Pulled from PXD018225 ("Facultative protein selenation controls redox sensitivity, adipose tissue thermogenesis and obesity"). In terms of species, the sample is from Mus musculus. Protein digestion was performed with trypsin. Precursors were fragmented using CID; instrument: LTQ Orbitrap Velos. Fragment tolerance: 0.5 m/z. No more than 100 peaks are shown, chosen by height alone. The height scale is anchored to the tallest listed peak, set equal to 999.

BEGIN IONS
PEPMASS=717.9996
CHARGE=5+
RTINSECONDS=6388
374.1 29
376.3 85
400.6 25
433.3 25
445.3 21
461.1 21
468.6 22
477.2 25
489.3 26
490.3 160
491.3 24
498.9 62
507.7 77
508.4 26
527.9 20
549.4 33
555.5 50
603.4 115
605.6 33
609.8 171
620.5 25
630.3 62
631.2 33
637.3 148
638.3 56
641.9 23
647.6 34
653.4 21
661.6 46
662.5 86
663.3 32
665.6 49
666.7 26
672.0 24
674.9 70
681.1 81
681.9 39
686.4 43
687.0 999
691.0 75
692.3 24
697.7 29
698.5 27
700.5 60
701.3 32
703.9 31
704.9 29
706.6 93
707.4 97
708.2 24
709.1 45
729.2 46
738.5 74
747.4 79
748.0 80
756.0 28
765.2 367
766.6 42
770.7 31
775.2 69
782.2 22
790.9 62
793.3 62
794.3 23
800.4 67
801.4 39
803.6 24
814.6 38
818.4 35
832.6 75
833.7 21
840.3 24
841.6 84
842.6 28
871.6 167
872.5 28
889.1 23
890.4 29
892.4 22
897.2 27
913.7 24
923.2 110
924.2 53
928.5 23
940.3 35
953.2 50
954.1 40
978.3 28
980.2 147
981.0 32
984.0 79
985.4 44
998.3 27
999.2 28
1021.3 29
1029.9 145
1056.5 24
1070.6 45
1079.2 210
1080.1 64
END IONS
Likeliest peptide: [+229.1629]-NPTDK[+229.1629]PVIGISTYNVVPFEAGQYFNK[+229.1629], probability 0.99
Modified residues: a TMT 6/10/11-plex tag on the N-terminus, a TMT 6/10/11-plex tag on K5 and a TMT 6/10/11-plex tag on K26; Molecular formula: C158[13C]12H260N35[15N]3O46; Intensity explained: 31%; From protein: Cytochrome c oxidase assembly protein COX11, mitochondrial (Cox11, Q6P8I6); Protein positions: 188-213
Assignments: y11^2 = 765.2, b16^2 = 1079.2, y13^2 = 871.6, y2 = 490.3, y3 = 637.3, b14^2 = 980.2, b15^2 = 1029.9, b13^2 = 923.2, b8^2 = 662.5, y1 = 376.3, b12^2 = 841.6, y4 = 800.4, y3 M+1 = 638.3, y6 = 985.4, y4 M+1 = 801.4, y2 M+1 = 491.3, y7 = 1056.5, y5 = 928.5